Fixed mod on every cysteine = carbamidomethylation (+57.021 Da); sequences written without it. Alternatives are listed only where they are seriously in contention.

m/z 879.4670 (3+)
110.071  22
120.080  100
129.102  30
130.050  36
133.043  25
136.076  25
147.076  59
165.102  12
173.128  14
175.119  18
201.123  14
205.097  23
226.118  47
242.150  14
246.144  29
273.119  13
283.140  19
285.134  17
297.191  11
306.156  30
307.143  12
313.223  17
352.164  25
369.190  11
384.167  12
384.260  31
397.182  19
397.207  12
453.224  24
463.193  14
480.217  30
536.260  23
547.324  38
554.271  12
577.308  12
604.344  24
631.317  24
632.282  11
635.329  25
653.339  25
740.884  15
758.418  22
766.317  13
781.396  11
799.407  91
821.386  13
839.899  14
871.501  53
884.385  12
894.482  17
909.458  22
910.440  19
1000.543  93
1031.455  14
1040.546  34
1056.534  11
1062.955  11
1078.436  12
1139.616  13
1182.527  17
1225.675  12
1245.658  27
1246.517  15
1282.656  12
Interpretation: KAIAYGPGIEPQGNTVLQPAHFTVQ (confident)
Modifications: none | Formula: C120H186N32O35 | Calculated monoisotopic mass: 2635.3758 Da | Precursor error: +1.3 ppm | Protein: Filamin-C (FLNC, Q14315) | Residues: 277-301 | Protein's organism: Homo sapiens | Measured neutral mass: 2635.379 Da
Peak labels:
147.076	y1 +Q
246.144	y2 +V
631.317	y5 +HFT
799.407	y7 +PA
1040.546	y9 +LQ
1139.616	y10 +V
313.223	b3 +KAI
384.260	b4 +A
547.324	b5 +Y
604.344	b6 +G
758.418	b8 +PG
871.501	b9 +I
1000.543	b10 +E
1245.658	b24²⁺
130.050	y1-NH3
781.396	y7-H2O
909.458	y8-H2O
910.440	y8-NH3
173.128	TV-CO internal
201.123	TV internal
226.118	PQ internal
242.150	LQ internal
273.119	GNT internal
283.140	PQG internal
285.134	HF internal
306.156	PAH internal
397.182	PQGN internal
397.207	PGIE internal
453.224	PAHF internal
554.271	PAHFT internal
653.339	PAHFTV internal
110.071	immonium H
120.080	immonium F
136.076	immonium Y

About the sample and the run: Origin (species): Homo sapiens. Sample conditions: clinical group: histologically normal; time: adult; material: gallbladder; extract: basic reversed-phase peptide fractionation; method: basic reversed-phase fractionation, LTQ Orbitrap Elite; fraction: 16. Fragmentation mode: HCD.